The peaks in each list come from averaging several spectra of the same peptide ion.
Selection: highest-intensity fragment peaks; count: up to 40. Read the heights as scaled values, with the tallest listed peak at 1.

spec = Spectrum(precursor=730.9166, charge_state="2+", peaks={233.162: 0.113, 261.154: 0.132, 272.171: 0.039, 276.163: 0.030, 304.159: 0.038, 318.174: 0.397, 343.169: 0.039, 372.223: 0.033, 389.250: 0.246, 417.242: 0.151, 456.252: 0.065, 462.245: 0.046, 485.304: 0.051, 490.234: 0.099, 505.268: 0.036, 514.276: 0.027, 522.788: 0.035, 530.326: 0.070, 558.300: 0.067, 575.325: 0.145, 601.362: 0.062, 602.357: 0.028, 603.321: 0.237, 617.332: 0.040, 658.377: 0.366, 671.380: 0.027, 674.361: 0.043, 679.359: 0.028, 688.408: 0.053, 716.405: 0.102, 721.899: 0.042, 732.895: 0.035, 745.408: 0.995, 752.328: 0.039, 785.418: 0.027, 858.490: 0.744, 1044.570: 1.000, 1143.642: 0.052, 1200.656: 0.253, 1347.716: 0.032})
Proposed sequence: IFGVWLSGAELLR - very high
Calculated mass: 1459.8187 Da
Intensity explained: 92%
Bond coverage: 9 of 12
Order not shown by the fragments: E10-R13
Matched peaks: 233.16 is a2, 261.15 is b2, 304.16 is internal-FGV, 318.17 is b3, 343.17 is internal-GVW, 389.25 is a4, 417.24 is b4, 456.25 is internal-GVWL, 490.23 is internal-FGVW, 514.28 is y9-NH3²⁺, 522.79 is y9²⁺, 530.33 is y4, 575.33 is a5, 601.36 is y5, 602.36 is y5 M+1, 603.32 is b5, 658.38 is y6, 674.36 is y12²⁺, 688.41 is a6, 716.41 is b6, 721.90 is prec-H2O²⁺, 745.41 is y7, 785.42 is b7-H2O, 858.49 is y8, 1044.57 is y9, 1143.64 is y10, 1200.66 is y11, 1347.72 is y12

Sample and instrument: Species sampled: Zea mays. Fragmentation method: CID.